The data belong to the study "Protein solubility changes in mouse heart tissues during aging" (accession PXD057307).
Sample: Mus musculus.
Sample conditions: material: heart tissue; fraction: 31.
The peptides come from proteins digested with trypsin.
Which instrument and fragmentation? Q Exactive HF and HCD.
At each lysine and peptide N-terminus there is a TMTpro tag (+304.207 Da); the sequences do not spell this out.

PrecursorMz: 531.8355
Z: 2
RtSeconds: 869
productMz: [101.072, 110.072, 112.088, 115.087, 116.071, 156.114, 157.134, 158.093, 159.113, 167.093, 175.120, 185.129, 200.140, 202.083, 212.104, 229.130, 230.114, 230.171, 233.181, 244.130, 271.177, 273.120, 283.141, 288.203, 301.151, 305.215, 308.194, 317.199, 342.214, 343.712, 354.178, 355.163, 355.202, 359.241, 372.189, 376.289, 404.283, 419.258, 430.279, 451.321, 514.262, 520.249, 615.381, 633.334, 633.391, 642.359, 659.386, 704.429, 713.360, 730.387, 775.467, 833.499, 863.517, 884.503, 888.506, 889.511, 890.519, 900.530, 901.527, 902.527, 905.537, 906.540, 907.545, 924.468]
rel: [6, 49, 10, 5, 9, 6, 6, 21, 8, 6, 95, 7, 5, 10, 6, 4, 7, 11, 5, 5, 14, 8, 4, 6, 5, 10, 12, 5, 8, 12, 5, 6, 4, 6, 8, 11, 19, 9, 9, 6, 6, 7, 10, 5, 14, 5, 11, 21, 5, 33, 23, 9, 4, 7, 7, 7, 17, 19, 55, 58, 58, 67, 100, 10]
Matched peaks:
imm Q: 101.07
imm R-NH3: 112.09
y1-NH3: 158.09
y1: 175.12
internal-TAA: 244.13
y2-NH3: 271.18
internal-QTA-H2O: 283.14
y2: 288.20
internal-QTA: 301.15
tag ion: 305.22
y3-NH3: 342.21
y3: 359.24
internal-QTAA: 372.19
a1: 376.29
b1: 404.28
y4: 430.28
b3-H2O: 615.38
b3: 633.39
y6-NH3: 642.36
y6: 659.39
b4: 704.43
b5: 775.47
Shortlist:
#1 VQTAALR (very strong)
Modifications: only the fixed ones
Elemental formula: C40[13C]7H84N12[15N]2O13
Monoisotopic mass: 1061.6518 Da
Cleavages seen: 5 of 6
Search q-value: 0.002
Measured neutral mass: 1061.656 Da
Residues the ladder does not order: Q2-T3